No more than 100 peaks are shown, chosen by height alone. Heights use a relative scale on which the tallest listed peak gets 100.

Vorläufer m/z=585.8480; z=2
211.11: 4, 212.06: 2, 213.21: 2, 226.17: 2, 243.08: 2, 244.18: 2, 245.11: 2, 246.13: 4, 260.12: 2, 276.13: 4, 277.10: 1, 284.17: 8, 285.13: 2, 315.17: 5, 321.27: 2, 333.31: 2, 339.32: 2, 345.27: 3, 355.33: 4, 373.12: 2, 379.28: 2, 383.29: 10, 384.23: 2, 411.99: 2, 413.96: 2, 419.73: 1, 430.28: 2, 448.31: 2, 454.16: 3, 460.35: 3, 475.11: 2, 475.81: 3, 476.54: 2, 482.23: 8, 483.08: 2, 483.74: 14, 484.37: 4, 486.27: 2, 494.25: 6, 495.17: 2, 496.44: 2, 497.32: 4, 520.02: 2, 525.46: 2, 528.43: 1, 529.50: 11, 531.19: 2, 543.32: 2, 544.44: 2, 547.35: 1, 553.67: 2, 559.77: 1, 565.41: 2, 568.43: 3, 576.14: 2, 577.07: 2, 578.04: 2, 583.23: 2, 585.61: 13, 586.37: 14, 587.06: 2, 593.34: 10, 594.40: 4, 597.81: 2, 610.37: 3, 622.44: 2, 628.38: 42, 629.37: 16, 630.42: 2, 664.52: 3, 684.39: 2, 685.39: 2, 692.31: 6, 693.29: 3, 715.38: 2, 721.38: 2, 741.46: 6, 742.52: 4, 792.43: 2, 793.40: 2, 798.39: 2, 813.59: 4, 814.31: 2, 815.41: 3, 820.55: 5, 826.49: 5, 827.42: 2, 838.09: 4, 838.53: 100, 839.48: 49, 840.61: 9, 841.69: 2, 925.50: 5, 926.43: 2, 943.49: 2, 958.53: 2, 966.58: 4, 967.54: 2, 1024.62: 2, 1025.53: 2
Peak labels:
mz,ion
246.13,y2 +VK
345.27,y3 +V
460.35,y4 +D
628.38,y6 +PA
741.46,y7 +L
838.53,y8 +P
966.58,y9 +K
483.74,y9^2+
543.32,b5
826.49,b8 +PAD
925.50,b9 +V
610.37,y6-H2O
820.55,y8-H2O
315.17,b3-H2O
622.44,b6-H2O
629.37,y6 iso1
742.52,y7 iso1
827.42,b8 iso1
839.48,y8 iso1
926.43,b9 iso1
967.54,y9 iso1
Top candidate: GFKPLPADVVK
Probability correct: 0.99
Matched intensity: 53% | Bonds covered: 7 of 10 | Cleavage: one end was not made by the enzyme | Residues the ladder does not order: G1-F2, P6-A7, V10-K11

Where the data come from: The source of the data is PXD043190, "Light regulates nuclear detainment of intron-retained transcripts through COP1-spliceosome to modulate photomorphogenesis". This sample is of Arabidopsis thaliana origin. Recorded for this sample: genotype: DCS5 overexpression (YFP tag); treatment: immunoprecipitation bait DCS5 (YFP tag). enzyme=trypsin. The spectra come from Orbitrap Fusion, and fragmentation was by HCD. Expect fragment mass errors of up to 0.5 m/z.